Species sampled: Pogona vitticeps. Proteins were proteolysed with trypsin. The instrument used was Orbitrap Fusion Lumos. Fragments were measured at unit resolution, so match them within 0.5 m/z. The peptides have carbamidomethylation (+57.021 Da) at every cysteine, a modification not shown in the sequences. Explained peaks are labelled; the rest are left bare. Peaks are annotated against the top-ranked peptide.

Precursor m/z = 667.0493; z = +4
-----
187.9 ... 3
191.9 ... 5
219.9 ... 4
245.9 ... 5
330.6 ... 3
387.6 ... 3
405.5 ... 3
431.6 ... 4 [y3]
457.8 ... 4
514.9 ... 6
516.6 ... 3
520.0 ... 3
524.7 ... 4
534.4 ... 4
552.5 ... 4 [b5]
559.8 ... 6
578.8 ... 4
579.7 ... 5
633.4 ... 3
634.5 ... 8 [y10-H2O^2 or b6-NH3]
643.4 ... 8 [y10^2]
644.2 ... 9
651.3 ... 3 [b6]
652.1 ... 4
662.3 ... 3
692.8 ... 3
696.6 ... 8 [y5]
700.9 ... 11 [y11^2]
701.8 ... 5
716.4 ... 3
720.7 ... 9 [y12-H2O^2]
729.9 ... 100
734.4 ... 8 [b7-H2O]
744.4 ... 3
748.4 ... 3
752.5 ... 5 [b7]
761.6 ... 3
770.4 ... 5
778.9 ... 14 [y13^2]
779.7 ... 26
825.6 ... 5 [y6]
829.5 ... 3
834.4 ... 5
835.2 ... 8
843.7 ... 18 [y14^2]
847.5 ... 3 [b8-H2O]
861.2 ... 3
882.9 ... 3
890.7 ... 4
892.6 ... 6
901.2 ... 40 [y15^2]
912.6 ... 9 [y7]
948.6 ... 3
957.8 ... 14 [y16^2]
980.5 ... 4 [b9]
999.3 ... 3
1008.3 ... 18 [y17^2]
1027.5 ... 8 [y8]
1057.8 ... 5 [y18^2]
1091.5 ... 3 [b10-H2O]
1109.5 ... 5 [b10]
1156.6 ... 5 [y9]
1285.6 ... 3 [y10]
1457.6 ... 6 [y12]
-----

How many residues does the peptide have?
23 residues.

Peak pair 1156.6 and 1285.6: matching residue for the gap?
The step is 129.0; glutamate (E) has residue mass 129.0 and matches it.

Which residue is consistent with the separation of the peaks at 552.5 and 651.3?
Taking the difference yields 98.8, in agreement with valine (V), residue mass 99.1.

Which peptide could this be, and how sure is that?
1. SMEGFVTLDEVGDEEDSEHQKQR: firm

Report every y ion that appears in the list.
y3, y5, y6, y7, y8, y9, y10, y11, y12, y13, y14, y15, y16, y17 and y18.

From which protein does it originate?
Matrin-3 isoform X1 (MATR3, A0A6J0T8A5), residues 719 to 741.

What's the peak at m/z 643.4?
m/z 643.4 represents y10^2, namely the last 10 residues (EEDSEHQKQR), charge 2+.

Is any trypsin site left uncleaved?
The missed-cleavage count is 1, with no cut after K21.